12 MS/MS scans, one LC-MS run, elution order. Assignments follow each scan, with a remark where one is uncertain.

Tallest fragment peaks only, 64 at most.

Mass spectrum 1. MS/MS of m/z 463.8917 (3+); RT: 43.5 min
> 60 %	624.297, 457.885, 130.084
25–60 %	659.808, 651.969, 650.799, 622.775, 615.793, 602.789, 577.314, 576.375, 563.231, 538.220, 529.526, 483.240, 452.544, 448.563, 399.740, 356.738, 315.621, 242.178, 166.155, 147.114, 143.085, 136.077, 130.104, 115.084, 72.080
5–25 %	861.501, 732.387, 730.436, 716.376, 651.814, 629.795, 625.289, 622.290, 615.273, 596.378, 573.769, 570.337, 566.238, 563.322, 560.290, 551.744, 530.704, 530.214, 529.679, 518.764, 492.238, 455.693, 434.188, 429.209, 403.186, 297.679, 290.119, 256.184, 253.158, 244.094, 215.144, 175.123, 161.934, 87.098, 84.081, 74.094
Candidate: AATYEEIKDAIK, carrying a calcium ion in place of two protons (+37.947 Da) at an undetermined site, strong, 90%
Assignments:
84.081: Imm-K-NH3
115.084: a2
130.084: y1-NH3
136.077: Imm-Y
147.114: y1
399.740: y7-H2O++
457.885: precursor-H2O+++
483.240: y8-H2O++
492.238: y8++
530.214: b9++
538.220: internal E[+37.9469]EIK
573.769: y9++
615.793: y10-NH3++
622.290: b11++
624.297: y10++
650.799: y11-H2O++
659.808: y11++

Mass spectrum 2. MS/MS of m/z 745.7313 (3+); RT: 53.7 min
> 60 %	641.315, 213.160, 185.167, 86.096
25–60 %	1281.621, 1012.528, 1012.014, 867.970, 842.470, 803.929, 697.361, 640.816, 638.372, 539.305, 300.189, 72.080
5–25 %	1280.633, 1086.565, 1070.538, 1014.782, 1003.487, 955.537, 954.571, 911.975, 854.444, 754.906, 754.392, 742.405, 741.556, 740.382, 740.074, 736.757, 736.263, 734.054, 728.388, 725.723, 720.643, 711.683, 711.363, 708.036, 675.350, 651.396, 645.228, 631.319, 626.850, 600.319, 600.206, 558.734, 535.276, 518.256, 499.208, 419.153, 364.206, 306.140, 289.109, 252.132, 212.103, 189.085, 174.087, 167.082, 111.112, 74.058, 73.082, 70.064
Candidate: LVSNSQVILPNSEN[+0.9840]TVGGHLR, moderate, 80%; alternatively LVSNSQVILPN[+0.9840]SENTVGGHLR, very weak, 5%
Same sequence; the site is what is uncertain.
Assignments, assuming the first:
70.064: Imm-P
72.080: Imm-V
86.096: Imm-L/I
185.167: a2
212.103: internal PN
213.160: b2
300.189: b3
539.305: y5
638.372: y6
641.315: y12++
708.036: y20+++
711.363: b7-NH3
728.388: b7
754.392: y14++
803.929: y15++
854.444: y8
867.970: y16++
954.571: b9
1003.487: y19-NH3++
1012.014: y19++
1070.538: y10
1281.621: y12

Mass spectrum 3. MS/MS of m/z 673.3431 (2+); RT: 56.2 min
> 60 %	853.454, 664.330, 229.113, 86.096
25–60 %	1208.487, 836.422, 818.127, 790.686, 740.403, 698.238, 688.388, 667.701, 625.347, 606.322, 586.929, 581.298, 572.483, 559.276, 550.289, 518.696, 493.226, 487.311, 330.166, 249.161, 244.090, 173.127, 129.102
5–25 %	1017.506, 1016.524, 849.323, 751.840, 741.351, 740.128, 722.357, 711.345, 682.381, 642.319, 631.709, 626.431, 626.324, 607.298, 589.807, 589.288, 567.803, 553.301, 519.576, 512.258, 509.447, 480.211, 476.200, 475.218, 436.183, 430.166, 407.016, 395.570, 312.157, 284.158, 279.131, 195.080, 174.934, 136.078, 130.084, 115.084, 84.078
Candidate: [+27.9949]-SLTYLDLNHNK, weak, 45%; alternatively S[+27.9949]LTYLDLNHNK, weak, 40%
Same sequence; the site is what is uncertain.
Source protein: Polygalacturonase inhibitor (L484_028061, W9SWB8)
Assignments, assuming the first:
86.096: Imm-L/I
129.102: y1-H2O
130.084: y1-NH3
136.078: Imm-Y
312.157: b3-H2O
330.166: b3
475.218: b4-H2O
493.226: b4
512.258: y4
550.289: y9-H2O++
559.276: y9++
606.322: b5
625.347: y5
664.330: precursor-H2O++
722.357: y6-H2O
836.422: y7-NH3
853.454: y7
1016.524: y8

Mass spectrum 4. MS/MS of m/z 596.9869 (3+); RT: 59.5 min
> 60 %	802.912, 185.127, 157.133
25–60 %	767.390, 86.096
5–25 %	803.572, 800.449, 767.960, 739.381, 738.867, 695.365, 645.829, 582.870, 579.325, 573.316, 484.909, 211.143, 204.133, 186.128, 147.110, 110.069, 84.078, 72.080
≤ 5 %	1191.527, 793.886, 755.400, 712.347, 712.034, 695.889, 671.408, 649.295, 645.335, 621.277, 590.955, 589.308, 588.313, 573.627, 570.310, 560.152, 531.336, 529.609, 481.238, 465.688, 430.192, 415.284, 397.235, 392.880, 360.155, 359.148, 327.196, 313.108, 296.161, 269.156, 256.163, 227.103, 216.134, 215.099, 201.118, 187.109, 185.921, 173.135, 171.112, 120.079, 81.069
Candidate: ALAGSVDIDFEKEPIGK, very strong, 99%
Elemental formula: C80H129N19O27 | Calculated monoisotopic mass: 1787.9305 Da | Explained intensity: 68% | Source protein: Aconitate hydratase (L484_001993, W9RLC6) | Termini: one end was not made by the enzyme
Assignments:
72.080: Imm-V
86.096: Imm-L/I
120.079: Imm-F
147.110: y1
157.133: a2
171.112: internal IG
185.127: b2
187.109: y2-NH3
204.133: y2
211.143: internal PI
215.099: internal VD
227.103: internal EP
256.163: b3
327.196: y6-H2O++
397.235: y4-NH3
588.313: y10++
645.829: y11++
671.408: y6
695.365: y12++
738.867: y13++
767.390: y14++
800.449: y7
802.912: y15++

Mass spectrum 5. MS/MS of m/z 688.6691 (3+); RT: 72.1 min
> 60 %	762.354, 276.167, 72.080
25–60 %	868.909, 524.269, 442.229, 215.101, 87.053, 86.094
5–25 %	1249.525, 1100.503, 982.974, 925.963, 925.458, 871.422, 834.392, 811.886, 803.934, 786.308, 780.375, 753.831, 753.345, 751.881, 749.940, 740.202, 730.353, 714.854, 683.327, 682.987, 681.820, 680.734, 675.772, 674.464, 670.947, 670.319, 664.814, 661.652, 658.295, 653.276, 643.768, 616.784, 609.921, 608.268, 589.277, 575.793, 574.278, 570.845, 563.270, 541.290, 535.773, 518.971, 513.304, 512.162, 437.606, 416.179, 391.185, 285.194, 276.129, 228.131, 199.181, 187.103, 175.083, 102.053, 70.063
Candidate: VDLNVPLDDNLNITDDTR with a sodium ion in place of a proton (+21.982 Da) (unlocalised), weak, 40%
Assignments:
70.063: Imm-P
72.080: Imm-V
86.094: Imm-L/I
215.101: b2
276.167: y2
442.229: b4
513.304: a5
524.269: b5-NH3
541.290: b5
682.987: precursor-NH3+++
683.327: precursor-NH3+++ iso1
753.345: y13-H2O++
753.831: y13-NH3++
762.354: y13++
811.886: y14++
834.392: y7
868.909: y15++
871.422: b8-NH3
925.458: y16++
925.963: y16++ iso1
982.974: y17++
1100.503: b10-NH3

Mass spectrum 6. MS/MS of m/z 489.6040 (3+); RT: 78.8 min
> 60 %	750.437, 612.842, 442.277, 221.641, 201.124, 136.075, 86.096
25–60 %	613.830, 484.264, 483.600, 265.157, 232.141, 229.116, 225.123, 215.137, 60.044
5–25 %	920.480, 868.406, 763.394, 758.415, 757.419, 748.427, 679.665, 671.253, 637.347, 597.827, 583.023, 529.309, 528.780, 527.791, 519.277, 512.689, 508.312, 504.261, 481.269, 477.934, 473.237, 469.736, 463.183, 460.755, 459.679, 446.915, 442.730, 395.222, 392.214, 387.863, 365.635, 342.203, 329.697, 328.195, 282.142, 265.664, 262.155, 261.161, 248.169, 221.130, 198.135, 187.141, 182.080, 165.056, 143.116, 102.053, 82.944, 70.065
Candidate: no reliable match

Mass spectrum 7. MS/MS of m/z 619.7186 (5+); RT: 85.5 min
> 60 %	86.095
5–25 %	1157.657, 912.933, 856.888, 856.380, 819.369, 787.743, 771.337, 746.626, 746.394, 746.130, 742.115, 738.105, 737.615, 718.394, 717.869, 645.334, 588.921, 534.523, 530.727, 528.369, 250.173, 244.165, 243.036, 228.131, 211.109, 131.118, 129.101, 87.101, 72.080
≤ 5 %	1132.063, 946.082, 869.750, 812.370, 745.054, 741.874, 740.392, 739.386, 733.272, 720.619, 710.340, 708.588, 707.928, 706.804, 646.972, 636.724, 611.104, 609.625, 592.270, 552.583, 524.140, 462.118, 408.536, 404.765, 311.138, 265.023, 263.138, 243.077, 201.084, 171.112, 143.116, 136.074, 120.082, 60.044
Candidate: LNYELTVKPVILGLETDHSVVAEYEPK and a calcium ion in place of two protons (+37.947 Da), position not fixed by the fragments, weak, 40%
Assignments:
60.044: Imm-S
72.080: Imm-V
86.095: Imm-L/I
129.101: y1-H2O
136.074: Imm-Y
171.112: internal LG
211.109: b2-NH3
228.131: b2
244.165: y2
706.804: y12++
771.337: y13++
787.743: y21+++
819.369: y14-NH3++
856.380: y15++
856.888: y15++ iso1
912.933: y16++
1157.657: b10

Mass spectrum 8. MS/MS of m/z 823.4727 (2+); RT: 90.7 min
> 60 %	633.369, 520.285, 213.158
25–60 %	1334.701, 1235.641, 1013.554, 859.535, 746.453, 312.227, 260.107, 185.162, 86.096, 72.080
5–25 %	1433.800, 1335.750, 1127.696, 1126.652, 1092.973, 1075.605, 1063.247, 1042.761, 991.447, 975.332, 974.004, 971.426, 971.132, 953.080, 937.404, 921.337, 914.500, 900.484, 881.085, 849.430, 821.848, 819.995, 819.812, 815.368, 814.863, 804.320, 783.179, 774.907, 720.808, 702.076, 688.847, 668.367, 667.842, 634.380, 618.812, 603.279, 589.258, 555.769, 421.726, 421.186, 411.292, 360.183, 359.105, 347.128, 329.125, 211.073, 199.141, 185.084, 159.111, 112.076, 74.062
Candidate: VLVVC[+57.0215]SELLIPTFR, moderate, 75%
Assignments:
72.080: Imm-V
86.096: Imm-L/I
185.162: a2
199.141: internal VV
213.158: b2
260.107: internal VC[+57.0215]
312.227: b3
411.292: b4
520.285: y4
633.369: y5
746.453: y6
859.535: y7
900.484: b8
1013.554: b9
1075.605: y9
1126.652: b10
1235.641: y10
1334.701: y11

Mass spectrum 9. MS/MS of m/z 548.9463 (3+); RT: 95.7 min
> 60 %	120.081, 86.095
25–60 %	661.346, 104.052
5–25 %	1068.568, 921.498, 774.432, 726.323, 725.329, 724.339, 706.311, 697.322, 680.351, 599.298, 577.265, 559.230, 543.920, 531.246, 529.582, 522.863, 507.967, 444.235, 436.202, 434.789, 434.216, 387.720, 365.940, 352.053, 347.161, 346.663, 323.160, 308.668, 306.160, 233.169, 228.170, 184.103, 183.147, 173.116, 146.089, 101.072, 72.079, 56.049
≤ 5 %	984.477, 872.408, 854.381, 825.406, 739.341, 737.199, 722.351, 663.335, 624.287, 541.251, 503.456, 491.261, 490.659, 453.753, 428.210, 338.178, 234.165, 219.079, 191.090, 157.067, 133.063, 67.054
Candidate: MSSATVFFILNQMR, very strong, 99%
Elemental formula: C73H117N19O20S2 | Calculated monoisotopic mass: 1643.8164 Da | Explained intensity: 58% | Termini: one end was not made by the enzyme
Assignments:
72.079: Imm-V
86.095: Imm-L/I
101.072: Imm-Q
104.052: Imm-M
120.081: Imm-F
219.079: b2
306.160: y2
387.720: y6++
434.216: y3
577.265: b6
661.346: y5
706.311: b7-H2O
724.339: b7
774.432: y6
921.498: y7
984.477: b9
1068.568: y8

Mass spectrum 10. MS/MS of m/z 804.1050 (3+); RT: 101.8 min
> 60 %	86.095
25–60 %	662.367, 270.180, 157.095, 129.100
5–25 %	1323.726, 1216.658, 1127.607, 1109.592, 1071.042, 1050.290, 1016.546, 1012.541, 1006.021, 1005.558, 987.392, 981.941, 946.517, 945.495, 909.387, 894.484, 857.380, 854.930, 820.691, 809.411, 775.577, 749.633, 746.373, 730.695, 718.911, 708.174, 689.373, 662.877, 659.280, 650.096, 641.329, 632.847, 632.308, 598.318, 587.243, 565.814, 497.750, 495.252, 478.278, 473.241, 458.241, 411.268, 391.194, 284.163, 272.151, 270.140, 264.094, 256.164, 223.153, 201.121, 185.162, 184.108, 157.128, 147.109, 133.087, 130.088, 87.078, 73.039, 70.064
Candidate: [+43.0058]-LIMGSVSNHVISLAEC[+57.0215]PVTIVK, weak, 40%
Assignments:
70.064: Imm-P
86.095: Imm-L/I
129.100: a1
130.088: y1-NH3
157.095: b1
270.180: b2
458.241: b4
641.329: b12++
689.373: b13-NH3++
945.495: y8
1016.546: y9
1071.042: y20++
1127.607: y21++
1216.658: y11

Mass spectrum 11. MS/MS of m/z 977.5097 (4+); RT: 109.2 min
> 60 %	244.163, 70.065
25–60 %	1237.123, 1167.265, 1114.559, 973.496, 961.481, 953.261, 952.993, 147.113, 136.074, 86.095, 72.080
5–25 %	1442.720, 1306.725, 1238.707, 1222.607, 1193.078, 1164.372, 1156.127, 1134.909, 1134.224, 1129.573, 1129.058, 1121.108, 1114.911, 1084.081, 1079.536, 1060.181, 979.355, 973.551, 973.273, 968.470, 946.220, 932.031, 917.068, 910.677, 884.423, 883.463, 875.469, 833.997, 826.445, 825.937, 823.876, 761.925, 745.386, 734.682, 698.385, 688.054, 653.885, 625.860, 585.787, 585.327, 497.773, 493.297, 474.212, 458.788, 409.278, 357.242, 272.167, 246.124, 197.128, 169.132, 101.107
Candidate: VPVLVHHDKPLAESQVILEYIDETWENYPILPK with a sodium ion in place of a proton (+21.982 Da) (unlocalised), weak, 40%
Assignments:
70.065: Imm-P
72.080: Imm-V
86.095: Imm-L/I
101.107: Imm-K
136.074: Imm-Y
147.113: y1
169.132: a2
197.128: b2
244.163: y2
409.278: b4
653.885: b12++
761.925: b14++
825.937: b15++
826.445: b15++ iso1
875.469: b16++
932.031: b17++
973.273: precursor-NH3++++
973.551: y8
1079.536: y17++
1129.058: y18++

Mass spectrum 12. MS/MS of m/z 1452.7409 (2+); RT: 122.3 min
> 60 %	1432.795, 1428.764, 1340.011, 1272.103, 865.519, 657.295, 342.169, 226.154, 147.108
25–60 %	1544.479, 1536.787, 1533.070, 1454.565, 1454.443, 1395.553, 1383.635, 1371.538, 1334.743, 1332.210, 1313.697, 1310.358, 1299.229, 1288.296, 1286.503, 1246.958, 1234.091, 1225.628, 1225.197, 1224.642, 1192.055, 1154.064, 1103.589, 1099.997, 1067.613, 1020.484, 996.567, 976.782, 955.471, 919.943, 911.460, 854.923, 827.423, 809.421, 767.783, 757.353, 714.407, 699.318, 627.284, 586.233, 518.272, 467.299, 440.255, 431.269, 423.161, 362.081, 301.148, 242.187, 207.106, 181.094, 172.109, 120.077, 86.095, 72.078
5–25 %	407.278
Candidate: [+27.9949]-VDVDELKPVAAEWEVEAMPTFLFLK, very weak, 35%
Assignments:
72.078: Imm-V
86.095: Imm-L/I
242.187: y2-H2O
342.169: b3
586.233: b5
699.318: b6
827.423: b7
854.923: b15++
865.519: y7
996.567: y8
1020.484: b18++
1067.613: y9
1103.589: y19++
1224.642: y21++

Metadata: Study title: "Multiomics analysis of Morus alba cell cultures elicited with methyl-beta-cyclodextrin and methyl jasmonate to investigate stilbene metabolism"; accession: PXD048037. Organism of origin: Morus alba. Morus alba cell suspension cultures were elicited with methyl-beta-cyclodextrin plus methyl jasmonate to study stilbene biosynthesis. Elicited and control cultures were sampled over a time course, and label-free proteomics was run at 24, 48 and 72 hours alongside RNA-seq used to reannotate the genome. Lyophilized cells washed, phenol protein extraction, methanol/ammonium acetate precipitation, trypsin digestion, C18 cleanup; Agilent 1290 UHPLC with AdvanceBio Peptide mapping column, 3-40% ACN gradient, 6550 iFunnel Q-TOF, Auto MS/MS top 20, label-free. Conditions of this sample: material: suspension culture cells; extract: total protein, phenol extraction, tryptic digest; time: 72 h. The protease used was trypsin. Setup: 6550 iFunnel Q-TOF LC/MS, CID.